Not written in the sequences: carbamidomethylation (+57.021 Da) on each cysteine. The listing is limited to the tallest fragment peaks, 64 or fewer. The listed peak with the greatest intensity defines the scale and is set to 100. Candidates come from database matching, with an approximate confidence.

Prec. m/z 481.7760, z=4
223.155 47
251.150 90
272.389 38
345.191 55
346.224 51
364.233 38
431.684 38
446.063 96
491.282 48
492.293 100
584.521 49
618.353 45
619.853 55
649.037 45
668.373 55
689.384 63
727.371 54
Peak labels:
y4 491.282
y6 +PT 689.384
y6^2 345.191
y11^2 619.853
y12^2 +P 668.373
b2 +HL 251.150
b3 +L 364.233
b4 +Q 492.293
b11^2 618.353
b3-18 346.224
a2 223.155
Rank 1: HLLQPPPRPAQPTSGK(lac)K
Confidence in the match: very weak, 35%
Other candidates: something else (moderate, 65%)
Observed mass: 1923.075 Da

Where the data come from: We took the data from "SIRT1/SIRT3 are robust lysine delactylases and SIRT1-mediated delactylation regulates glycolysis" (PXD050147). The sample analysed here came from Homo sapiens. Sample details: strain: HepG2; material: cells; health: hepatoblastoma; genotype: SIRT1 knockout; extract: lysine lactylation peptide enrichment (pan anti-Kla). Peptides were produced with trypsin as the protease. Instrument = Q Exactive HF; fragmentation = HCD.